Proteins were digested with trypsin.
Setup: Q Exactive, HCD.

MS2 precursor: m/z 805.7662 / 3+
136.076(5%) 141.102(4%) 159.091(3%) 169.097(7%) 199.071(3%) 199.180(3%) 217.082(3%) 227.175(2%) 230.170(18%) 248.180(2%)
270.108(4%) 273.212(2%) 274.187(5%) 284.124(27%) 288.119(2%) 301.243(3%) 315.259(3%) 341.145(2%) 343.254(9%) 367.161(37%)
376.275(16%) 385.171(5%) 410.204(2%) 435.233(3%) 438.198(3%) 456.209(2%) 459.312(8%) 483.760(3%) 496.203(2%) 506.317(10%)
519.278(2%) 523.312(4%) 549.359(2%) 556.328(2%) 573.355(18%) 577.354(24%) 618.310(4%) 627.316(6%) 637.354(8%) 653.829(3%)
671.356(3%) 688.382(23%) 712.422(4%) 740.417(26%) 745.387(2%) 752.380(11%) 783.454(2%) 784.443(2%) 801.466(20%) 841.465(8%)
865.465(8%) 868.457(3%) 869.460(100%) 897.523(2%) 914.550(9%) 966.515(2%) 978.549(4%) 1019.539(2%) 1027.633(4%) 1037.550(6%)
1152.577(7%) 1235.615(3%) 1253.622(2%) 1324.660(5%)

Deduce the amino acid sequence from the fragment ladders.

The 3+ precursor ion, m/z 805.7662, has neutral mass 2414.277 Da.

y ladder from the C-terminus, baseline water + proton = 19.018:
y1 376.275: +357.257 = K(+229.16)
y2 523.312: +147.037 = M(+15.99)
y3 637.354: +114.042 = N
y4 752.380: +115.026 = D
y5 865.465: +113.085 = L/I
y6 978.549: +113.084 = L/I
Spacing between the final y ion and MH+: 1436.74 = an open gap

For the b series, read from the N-terminus and start from a proton (1.007):
b1 343.254: +342.247 = L/I with the terminal +229.16
b2 506.317: +163.063 = Y
b3 577.354: +71.037 = A
b4 740.417: +163.063 = Y
b5 869.460: +129.043 = E
b6 966.515: +97.055 = P
b7 1037.550: +71.035 = A
b8 1152.577: +115.027 = D
b9 1253.622: +101.045 = T
b10 1324.660: +71.038 = A

Given the precursor mass, the b ion at 1324.660 and the y ion at 978.549 break bonds that are 113.08 apart: L/I

The assignment is [TMT6plex]-LYAYEPADTALLLDNM[Oxidation]K[TMT6plex], and calculation gives its mass as 2414.281 Da. The masses do not tell L from I, so that choice is not read from the ladders.

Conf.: 0.99
Annotation:
376.275 y1
523.312 y2
637.354 y3
752.380 y4
865.465 y5
978.549 y6
343.254 b1
506.317 b2
577.354 b3
740.417 b4
869.460 b5
966.515 b6
1037.550 b7
1152.577 b8
1253.622 b9
1324.660 b10
459.312 y2-64
573.355 y3-64
688.382 y4-64
801.466 y5-64
914.550 y6-64
1027.633 y7-64
1019.539 b7-18
1235.615 b9-18
315.259 a1
549.359 a3
712.422 a4
841.465 a5
141.102 int. PA-28
169.097 int. PA
199.071 int. DT-18
199.180 int. LL-28
217.082 int. DT
227.175 int. LL
270.108 int. ADT-18
284.124 int. PAD
288.119 int. ADT
385.171 int. PADT
456.209 int. PADTA
136.076 imm. Y
230.170 whole tag